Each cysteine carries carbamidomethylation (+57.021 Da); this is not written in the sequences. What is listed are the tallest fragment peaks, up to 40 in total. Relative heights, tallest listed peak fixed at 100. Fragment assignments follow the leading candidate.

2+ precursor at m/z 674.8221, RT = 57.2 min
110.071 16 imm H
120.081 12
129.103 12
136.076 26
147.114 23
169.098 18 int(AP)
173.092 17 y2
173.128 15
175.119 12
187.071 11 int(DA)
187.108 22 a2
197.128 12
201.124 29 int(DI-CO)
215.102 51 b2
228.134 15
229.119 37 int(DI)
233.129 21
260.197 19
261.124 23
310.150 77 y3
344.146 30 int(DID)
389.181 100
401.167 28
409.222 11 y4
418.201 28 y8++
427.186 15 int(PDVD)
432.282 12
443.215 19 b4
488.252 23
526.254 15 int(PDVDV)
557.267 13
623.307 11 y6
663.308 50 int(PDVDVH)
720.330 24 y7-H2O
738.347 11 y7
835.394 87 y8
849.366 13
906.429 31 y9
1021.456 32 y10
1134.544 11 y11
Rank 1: VDIDAPDVDVHGP 99%
Chemical formula: C58H89N15O22 | Theoretical neutral mass: 1347.6307 Da | Bond coverage: 9 of 12 | Protein match: Neuroblast differentiation-associated protein AHNAK (AHNAK, Q09666) | Protein's organism: Homo sapiens | Neutral mass: 1347.630 Da | Specificity: one end was not made by the enzyme

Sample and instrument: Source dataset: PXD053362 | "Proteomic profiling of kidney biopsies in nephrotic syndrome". The sample was obtained from Homo sapiens. Sample details: material: laser-microdissected kidney biopsy tissue (FFPE); clinical group: idiopathic nephrotic syndrome. Digestion of the proteins employed trypsin. The instrument in this experiment was Orbitrap Exploris 480; ions were fragmented by HCD.